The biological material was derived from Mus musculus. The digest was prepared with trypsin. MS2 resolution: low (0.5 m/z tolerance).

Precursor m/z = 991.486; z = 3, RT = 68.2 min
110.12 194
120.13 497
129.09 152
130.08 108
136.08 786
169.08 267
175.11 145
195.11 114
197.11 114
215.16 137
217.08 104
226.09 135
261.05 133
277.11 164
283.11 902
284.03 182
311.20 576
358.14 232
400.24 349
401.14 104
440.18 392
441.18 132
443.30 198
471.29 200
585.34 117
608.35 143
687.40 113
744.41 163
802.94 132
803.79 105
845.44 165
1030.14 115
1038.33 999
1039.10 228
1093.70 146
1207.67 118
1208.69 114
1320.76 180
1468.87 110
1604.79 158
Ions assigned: 110.12 [imm H]; 120.13 [imm F]; 136.08 [imm Y]; 175.11 [y1]; 277.11 [b4 2+]; 283.11 [a2]; 311.20 [b2]; 400.24 [y3]; 401.14 [y3 iso1]; 440.18 [b3]; 441.18 [b3 iso1]; 744.41 [y6]; 802.94 [y13 2+]; 845.44 [y7]; 1038.33 [y17 2+]; 1093.70 [y9 or y18-H2O 2+]; 1207.67 [y10]; 1320.76 [y11]; 1604.79 [y13]
Likeliest peptide: YFEITDEPPYIHFLNTFTSKEPQR (confidence 90%)
Modified residues: none
Molecular formula: C139H198N32O41
Cleavages seen: 11 of 23
Protein: Coronin-1B (Coro1b, Q9WUM3)
Taxon: Mus musculus
Order not shown by the fragments: Y1-F2, T5-E7, P8-I11, H12-F13, N15-F17, S19-E21, P22-Q23